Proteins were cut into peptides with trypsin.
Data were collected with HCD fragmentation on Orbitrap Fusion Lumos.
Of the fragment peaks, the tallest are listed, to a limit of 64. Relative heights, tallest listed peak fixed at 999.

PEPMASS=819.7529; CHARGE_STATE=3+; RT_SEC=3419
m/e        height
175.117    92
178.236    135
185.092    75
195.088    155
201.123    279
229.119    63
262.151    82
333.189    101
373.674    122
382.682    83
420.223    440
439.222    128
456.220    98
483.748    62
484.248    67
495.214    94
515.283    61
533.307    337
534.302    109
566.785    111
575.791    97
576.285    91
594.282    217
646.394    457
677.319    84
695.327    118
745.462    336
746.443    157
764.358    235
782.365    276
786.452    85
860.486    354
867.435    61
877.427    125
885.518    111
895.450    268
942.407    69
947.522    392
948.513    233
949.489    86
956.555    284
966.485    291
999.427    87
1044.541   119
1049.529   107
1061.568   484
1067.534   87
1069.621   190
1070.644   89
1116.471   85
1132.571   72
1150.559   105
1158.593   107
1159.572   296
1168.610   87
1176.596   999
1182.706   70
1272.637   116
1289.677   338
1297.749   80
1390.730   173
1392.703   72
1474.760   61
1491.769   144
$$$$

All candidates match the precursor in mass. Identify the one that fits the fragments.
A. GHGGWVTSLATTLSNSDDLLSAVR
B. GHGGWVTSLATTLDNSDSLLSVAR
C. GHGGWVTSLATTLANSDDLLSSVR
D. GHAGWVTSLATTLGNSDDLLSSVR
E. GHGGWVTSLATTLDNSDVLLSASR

Option E: GHGGWVTSLATTLDNSDVLLSASR.

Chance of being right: 99%
Fragment annotation: 175.117 y1, 262.151 y2, 333.189 y3, 420.223 y4, 533.307 y5, 646.394 y6, 745.462 y7, 860.486 y8, 947.522 y9, 1061.568 y10, 1176.596 y11, 1289.677 y12, 1390.730 y13, 1491.769 y14, 195.088 b2, 495.214 b5, 594.282 b6, 695.327 b7, 782.365 b8, 895.450 b9, 966.485 b10, 483.748 b10++, 1067.534 b11, 1044.541 y10-NH3, 1158.593 y11-H2O, 1159.572 y11-NH3, 1272.637 y12-NH3, 1474.760 y14-NH3, 677.319 b7-H2O, 764.358 b8-H2O, 382.682 b8-H2O++, 877.427 b9-H2O, 439.222 b9-H2O++, 1049.529 b11-H2O, 1150.559 b12-H2O, 575.791 b12-H2O++, 201.123 internal-VT, 229.119 internal-LD, 484.248 b10++ iso1